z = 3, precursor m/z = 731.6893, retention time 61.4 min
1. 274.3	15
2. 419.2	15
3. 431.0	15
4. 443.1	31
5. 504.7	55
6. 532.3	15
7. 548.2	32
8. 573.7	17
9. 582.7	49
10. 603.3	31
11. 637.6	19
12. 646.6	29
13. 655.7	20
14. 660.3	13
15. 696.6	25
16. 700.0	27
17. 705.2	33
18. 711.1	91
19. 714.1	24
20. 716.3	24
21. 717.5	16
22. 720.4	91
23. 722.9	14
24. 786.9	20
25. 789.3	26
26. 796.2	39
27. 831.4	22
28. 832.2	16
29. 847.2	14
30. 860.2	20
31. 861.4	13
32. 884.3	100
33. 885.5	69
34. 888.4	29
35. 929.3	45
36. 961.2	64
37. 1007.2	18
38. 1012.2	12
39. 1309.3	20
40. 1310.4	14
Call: [+229.1629]-TDDVEAM[+15.9949]SSQPALALDER
ID confidence: very strong, 99%
Mods: a TMT 6/10/11-plex tag on the N-terminus and oxidation on M7 | Calculated monoisotopic mass: 2192.0470 Da | Precursor error: -0.4 ppm | Share of listed intensity explained: 42% | Cleavages seen: 10 of 17 | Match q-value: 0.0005 | Source protein: Microtubule-associated protein 1B (MAP1B, P46821) | Organism: Homo sapiens | Neutral mass: 2192.046 Da | Order taken from the database: T1-V4, P11-A12, D16-R18
Peak labels:
1. 274.3	15 none
2. 419.2	15 y3
3. 431.0	15 none
4. 443.1	31 none
5. 504.7	55 none
6. 532.3	15 y4
7. 548.2	32 none
8. 573.7	17 none
9. 582.7	49 none
10. 603.3	31 y5
11. 637.6	19 none
12. 646.6	29 none
13. 655.7	20 b10++
14. 660.3	13 b4
15. 696.6	25 none
16. 700.0	27 none
17. 705.2	33 none
18. 711.1	91 none
19. 714.1	24 none
20. 716.3	24 y6
21. 717.5	16 none
22. 720.4	91 none
23. 722.9	14 none
24. 786.9	20 b13-H2O++
25. 789.3	26 b5
26. 796.2	39 b13++
27. 831.4	22 b14++
28. 832.2	16 none
29. 847.2	14 none
30. 860.2	20 b6
31. 861.4	13 b6 isotope
32. 884.3	100 y8
33. 885.5	69 y8 isotope
34. 888.4	29 b15++
35. 929.3	45 none
36. 961.2	64 none
37. 1007.2	18 b7
38. 1012.2	12 y9
39. 1309.3	20 b10
40. 1310.4	14 b10 isotope

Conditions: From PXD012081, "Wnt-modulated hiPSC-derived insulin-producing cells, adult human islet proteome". Source species: Homo sapiens. The sample: run type: fraction series; material: hiPSC-derived pancreatic endocrine cells and adult pancreatic islets (mixed in TMT pool); extract: basic pH reversed-phase peptide fraction. Enzymatic digestion was performed using trypsin. Tandem mass spectra were obtained on Orbitrap Fusion by means of CID fragmentation. Expect fragment mass errors of up to 0.5 m/z.